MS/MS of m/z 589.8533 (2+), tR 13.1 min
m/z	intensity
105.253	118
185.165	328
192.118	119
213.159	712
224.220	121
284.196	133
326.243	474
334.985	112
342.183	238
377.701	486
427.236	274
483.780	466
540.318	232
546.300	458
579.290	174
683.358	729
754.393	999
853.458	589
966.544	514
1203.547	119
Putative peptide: VLLVAHGNSIR
Chance of being right: 99%
Next best: nothing close
Precursor mass error: -0.9 ppm
Explained intensity: 90%
Bonds covered: 6 of 10
From protein: 2,3-bisphosphoglycerate-dependent phosphoglycerate mutase (gpmA, A0A4P9CF67)
Taxon: Eubacterium maltosivorans
Observed mass: 1177.692 Da
Order not fixed by the main ion series: G7-R11
Peak identities:
105.253	118	unassigned
185.165	328	a2
192.118	119	unassigned
213.159	712	b2
224.220	121	unassigned
284.196	133	int. LVA
326.243	474	b3
334.985	112	unassigned
342.183	238	y6 2+
377.701	486	y7 2+
427.236	274	y8 2+
483.780	466	y9 2+
540.318	232	y10 2+
546.300	458	y5
579.290	174	unassigned
683.358	729	y6
754.393	999	y7
853.458	589	y8
966.544	514	y9
1203.547	119	unassigned

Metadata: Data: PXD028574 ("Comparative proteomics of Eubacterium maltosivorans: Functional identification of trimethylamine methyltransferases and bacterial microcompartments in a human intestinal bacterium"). Species sampled: Eubacterium maltosivorans. Recorded for this sample: material: cells; medium: basal medium with 2.5 g/L peptone and 2.5 g/L yeast extract; time: late exponential phase. Cleavage enzyme: trypsin. Acquired on Orbitrap Exploris 480 with HCD.